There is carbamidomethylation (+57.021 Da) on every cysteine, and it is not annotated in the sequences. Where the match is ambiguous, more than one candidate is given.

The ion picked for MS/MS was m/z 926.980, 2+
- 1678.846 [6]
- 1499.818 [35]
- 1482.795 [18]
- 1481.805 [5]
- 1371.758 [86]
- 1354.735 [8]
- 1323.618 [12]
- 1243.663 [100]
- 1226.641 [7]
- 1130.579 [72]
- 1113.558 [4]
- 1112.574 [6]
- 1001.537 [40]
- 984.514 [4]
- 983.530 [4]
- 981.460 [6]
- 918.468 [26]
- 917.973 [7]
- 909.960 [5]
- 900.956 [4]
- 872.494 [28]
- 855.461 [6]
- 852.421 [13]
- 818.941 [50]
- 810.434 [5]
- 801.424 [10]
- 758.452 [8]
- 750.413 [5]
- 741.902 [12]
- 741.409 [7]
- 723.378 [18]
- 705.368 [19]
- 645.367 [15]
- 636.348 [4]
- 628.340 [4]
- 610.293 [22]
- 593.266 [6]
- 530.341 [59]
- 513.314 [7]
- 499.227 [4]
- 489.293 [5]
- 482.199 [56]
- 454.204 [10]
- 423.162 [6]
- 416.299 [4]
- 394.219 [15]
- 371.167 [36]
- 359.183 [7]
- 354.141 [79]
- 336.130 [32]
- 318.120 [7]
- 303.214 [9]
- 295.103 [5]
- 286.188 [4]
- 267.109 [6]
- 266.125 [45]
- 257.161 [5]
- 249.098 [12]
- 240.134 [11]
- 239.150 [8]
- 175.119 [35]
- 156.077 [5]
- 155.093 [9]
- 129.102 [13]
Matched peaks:
y1: 175.119
y2: 303.214
y3: 416.299
y4: 530.341
y5: 645.367
y6: 758.452
y7: 872.494
y8: 1001.537
y9: 1130.579
y10: 1243.663
y11: 1371.758
y12: 1499.818
y12²⁺: 750.413
y13²⁺: 818.941
b3: 354.141
b4: 482.199
b5: 610.293
b6: 723.378
b7: 852.421
b8: 981.460
b11: 1323.618
b14: 1678.846
y2-NH3: 286.188
y4-NH3: 513.314
y5-NH3: 628.340
y7-NH3: 855.461
y8-H2O: 983.530
y8-NH3: 984.514
y9-H2O: 1112.574
y9-NH3: 1113.558
y10-NH3: 1226.641
y11-NH3: 1354.735
y12-H2O: 1481.805
y12-NH3: 1482.795
y12-H2O²⁺: 741.409
y12-NH3²⁺: 741.902
y13-NH3²⁺: 810.434
b3-H2O: 336.130
b5-NH3: 593.266
b6-H2O: 705.368
a4: 454.204
precursor-H2O²⁺: 917.973
precursor-NH3²⁺: 918.468
int(EH-H2O): 249.098
int(QK): 257.161
int(HQ): 266.125
int(EH): 267.109
int(HQK): 394.219
Leading candidate: SEHQKLEENIDNIKR
Assignment confidence: firm
Modifications: none
Formula: C77H129N25O28
Theoretical neutral mass: 1851.9439 Da
Share of listed intensity explained: 88%
Protein match: DNA repair protein RAD50 (RAD50, Q92878)
Location: 1055-1069
Measured neutral mass: 1851.945 Da
Order not shown by the fragments: S1-E2

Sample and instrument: The sample comes from Homo sapiens. Experimental condition: clinical group: histologically normal; time: adult; material: natural killer cells; extract: basic reversed-phase peptide fractionation; method: basic reversed-phase fractionation, LTQ Orbitrap Elite; fraction: 16. The peptides come from proteins digested with trypsin. Fragmentation mode: HCD.